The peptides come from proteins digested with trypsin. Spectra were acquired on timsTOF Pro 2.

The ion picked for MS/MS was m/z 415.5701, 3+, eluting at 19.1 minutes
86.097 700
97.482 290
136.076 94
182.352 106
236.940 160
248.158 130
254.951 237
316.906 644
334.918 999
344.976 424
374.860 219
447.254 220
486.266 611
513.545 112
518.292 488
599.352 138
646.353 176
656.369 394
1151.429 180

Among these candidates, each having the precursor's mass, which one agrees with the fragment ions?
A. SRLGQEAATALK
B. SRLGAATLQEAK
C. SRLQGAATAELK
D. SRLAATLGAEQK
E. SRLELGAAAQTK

E

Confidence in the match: 99%
What each peak is:
248.158: y2 +TK
447.254: y4 +AQ
518.292: y5 +A
646.353: y7 +GA
486.266: b4
599.352: b5 +L
656.369: b6 +G
86.097: immonium L/I